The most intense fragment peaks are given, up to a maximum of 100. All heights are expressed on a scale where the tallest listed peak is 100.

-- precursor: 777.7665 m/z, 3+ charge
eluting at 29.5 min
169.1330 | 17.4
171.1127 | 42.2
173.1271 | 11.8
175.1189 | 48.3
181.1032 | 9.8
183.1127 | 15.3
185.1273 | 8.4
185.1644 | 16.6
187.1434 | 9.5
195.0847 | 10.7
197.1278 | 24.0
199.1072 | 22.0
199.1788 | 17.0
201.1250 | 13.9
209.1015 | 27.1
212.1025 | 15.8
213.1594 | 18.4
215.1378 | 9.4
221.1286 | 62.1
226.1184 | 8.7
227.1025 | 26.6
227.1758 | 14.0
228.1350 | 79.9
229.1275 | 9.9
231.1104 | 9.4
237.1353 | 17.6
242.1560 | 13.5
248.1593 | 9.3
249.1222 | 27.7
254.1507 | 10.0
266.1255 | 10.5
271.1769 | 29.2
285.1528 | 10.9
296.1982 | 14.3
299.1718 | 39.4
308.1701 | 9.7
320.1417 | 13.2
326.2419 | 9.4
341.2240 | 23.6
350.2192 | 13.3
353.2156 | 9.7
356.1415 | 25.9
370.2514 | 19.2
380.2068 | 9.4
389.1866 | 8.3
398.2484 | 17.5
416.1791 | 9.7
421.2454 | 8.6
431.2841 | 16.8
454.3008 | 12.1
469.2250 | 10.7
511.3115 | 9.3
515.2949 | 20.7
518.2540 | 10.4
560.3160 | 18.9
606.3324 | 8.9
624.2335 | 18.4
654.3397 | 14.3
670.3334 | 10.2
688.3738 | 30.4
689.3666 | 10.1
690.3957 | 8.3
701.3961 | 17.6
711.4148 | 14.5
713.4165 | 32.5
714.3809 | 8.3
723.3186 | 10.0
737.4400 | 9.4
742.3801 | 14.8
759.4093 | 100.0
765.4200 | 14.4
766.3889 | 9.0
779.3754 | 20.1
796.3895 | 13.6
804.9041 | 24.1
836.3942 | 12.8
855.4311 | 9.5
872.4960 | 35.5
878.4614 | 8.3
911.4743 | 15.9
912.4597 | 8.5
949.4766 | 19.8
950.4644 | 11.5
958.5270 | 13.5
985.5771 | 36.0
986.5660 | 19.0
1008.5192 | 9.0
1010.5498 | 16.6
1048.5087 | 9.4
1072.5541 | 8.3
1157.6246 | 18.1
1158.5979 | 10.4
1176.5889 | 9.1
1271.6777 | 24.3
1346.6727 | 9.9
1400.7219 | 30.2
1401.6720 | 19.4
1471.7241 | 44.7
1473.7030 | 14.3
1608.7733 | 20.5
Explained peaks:
mz,ion
175.1189,y1
560.3160,y4
688.3738,y5
759.4093,y6
380.2068,y6++
872.4960,y7
985.5771,y8
1157.6246,y10
1271.6777,y11
1400.7219,y12
804.9041,y14++
171.1127,b2
228.1350,b3
299.1718,b4
742.3801,y6-NH3
796.3895,y14-NH3++
958.5270,y17-H2O++
271.1769,a4
308.1701,int VHA
326.2419,int VIL
350.2192,int LVH
Top candidate: GLGAVILVHAENGDLIAQEQKR (99%)
Modifications: none
Molecular formula: C101H171N31O32
Calculated monoisotopic mass: 2330.2706 Da
Backbone bonds with an ion: 13 of 21
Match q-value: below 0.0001
Protein match: Dihydropyrimidinase-related protein 1 (Crmp1, P97427)
Protein positions: 190-211
Species: Mus musculus
Observed mass: 2330.278 Da
Order not fixed by the main ion series: G1-L2, V5-V8, H9-A10, G13-D14, E19-K21

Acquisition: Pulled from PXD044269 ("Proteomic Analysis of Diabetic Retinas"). Sample from Mus musculus. The sample: strain: C57BL/6J; material: retina; extract: global proteome (no glycan enrichment). enzyme=trypsin. The measurements used LTQ Orbitrap Velos as the mass spectrometer and HCD for fragmentation.